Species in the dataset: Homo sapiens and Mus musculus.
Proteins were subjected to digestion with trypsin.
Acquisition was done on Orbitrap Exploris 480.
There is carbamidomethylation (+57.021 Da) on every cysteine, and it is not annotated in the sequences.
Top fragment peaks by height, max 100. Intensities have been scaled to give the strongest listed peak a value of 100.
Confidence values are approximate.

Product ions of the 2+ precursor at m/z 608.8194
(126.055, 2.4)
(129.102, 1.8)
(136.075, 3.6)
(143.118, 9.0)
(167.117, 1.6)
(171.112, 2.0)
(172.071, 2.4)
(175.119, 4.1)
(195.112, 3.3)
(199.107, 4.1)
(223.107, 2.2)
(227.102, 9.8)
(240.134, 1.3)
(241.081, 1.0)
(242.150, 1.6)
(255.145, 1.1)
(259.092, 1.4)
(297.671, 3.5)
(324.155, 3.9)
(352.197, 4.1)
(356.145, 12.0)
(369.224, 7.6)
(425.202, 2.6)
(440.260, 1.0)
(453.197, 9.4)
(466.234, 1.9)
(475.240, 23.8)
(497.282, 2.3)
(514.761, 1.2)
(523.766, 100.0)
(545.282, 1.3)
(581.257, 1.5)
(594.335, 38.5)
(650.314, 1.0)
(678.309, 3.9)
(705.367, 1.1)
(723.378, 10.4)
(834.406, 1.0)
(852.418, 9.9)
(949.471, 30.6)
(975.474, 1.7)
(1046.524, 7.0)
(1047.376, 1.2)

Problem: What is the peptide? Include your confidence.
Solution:
* GIPPEEPGAPPR (confident)

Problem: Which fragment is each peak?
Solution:
- y1, 175.119
- y3, 369.224
- y4, 440.260
- y5, 497.282
- y6, 594.335
- y6^2, 297.671
- y7, 723.378
- y8, 852.418
- y9, 949.471
- y9^2, 475.240
- y10, 1046.524
- y10^2, 523.766
- b2, 171.112
- y2-NH3, 255.145
- y3-NH3, 352.197
- y7-H2O, 705.367
- y8-H2O, 834.406
- y9-H2O^2, 466.234
- y10-H2O^2, 514.761
- a2, 143.118
- int. PP-CO, 167.117
- int. PP, 195.112
- int. PE-CO, 199.107
- int. PE, 227.102
- int. EE-H2O, 241.081
- int. EE, 259.092
- int. PPE, 324.155
- int. PEE, 356.145
- int. PPEE, 453.197
- int. PEEPGA, 581.257

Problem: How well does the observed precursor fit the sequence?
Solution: From the calculated m/z, 608.8197, an error of -0.4 ppm follows.